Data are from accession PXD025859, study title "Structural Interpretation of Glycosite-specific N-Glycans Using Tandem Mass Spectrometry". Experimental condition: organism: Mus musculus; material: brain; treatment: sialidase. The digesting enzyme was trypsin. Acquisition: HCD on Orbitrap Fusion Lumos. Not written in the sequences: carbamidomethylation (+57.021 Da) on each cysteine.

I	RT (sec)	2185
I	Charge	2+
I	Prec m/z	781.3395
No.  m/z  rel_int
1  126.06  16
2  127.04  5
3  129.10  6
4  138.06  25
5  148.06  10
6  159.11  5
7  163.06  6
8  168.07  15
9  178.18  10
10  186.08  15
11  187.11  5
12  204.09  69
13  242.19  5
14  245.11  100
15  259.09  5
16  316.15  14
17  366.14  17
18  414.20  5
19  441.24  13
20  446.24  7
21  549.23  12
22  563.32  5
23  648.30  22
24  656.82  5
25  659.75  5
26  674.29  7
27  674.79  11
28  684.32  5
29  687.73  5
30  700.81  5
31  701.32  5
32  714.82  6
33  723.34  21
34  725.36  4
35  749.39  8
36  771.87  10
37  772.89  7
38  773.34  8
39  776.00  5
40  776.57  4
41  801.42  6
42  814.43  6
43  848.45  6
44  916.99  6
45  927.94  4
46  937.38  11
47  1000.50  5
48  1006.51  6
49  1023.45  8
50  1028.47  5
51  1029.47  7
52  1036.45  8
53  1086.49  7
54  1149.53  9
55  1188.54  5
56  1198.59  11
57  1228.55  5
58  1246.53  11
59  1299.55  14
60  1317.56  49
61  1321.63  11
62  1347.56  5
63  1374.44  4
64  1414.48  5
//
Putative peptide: AGEASAESTGAADGAAPE - 0.60; alternatively other - 0.40
Peak identities: y1 148.06; y2 245.11; y3 316.15; b15 1246.53; b16-H2O 1299.55; b16 1317.56